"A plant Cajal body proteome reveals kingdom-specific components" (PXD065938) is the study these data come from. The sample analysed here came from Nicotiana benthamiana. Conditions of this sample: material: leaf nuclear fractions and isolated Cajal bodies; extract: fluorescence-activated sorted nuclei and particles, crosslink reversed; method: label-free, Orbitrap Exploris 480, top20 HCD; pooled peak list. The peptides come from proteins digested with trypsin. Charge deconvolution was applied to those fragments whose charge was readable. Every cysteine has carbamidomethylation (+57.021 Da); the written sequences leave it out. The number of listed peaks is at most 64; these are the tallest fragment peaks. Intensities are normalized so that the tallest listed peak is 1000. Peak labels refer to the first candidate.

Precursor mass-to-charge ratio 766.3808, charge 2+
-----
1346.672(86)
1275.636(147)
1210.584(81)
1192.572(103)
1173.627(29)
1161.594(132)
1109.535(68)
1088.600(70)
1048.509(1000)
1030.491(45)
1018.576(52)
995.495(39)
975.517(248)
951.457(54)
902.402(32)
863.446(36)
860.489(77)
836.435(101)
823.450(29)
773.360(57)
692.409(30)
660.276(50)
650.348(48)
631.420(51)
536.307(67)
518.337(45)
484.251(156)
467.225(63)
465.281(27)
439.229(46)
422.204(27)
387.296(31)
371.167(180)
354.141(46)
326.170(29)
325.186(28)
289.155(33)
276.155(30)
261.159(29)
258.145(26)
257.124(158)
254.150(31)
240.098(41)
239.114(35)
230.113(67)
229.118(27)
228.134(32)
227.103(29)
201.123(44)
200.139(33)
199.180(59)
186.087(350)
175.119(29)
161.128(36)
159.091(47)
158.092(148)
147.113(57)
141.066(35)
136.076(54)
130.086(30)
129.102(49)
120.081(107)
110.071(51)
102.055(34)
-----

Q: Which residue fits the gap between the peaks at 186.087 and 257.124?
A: They sit 71.037 apart, and that matches alanine (A) (residue mass 71.037).

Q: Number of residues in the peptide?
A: Residues: 13.

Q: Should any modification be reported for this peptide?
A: None to report.

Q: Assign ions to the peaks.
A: y1 at 147.113; y2 at 276.155; y4 at 536.307; y5 at 650.348; y6 at 836.435; y7 at 951.457; y8 at 1048.509; y9 at 1161.594; y10 at 1275.636; y11 at 1346.672; b2 at 186.087; b3 at 257.124; b4 at 371.167; b5 at 484.251; y1-18 at 129.102; y1-17 at 130.086; y2-18 at 258.145; y8-18 at 1030.491; b3-18 at 239.114; b3-17 at 240.098; b4-17 at 354.141; b5-17 at 467.225; a2 at 158.092; int. NL-28 at 200.139; int. NL at 228.134; int. FL at 261.159; int. NLP at 325.186; int. LPD at 326.170; int. PDWNF at 660.276; int. PDWNFL at 773.360; immonium E at 102.055; immonium F at 120.081; immonium W at 159.091

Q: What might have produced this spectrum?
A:
  NAANLPDWNFLEK 0.99

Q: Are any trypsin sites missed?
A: The peptide contains none.

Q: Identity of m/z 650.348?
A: m/z: 650.348 | Ion: y5 | Description: the last 5 residues (NFLEK), charge 1+

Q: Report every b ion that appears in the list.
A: b2, b3, b4 and b5.

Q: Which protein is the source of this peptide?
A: DNA-directed RNA polymerase subunit (LOC104248340, A0A1U7YUK7, Nicotiana sylvestris), residues 152 to 164 (shared; other genes: 2).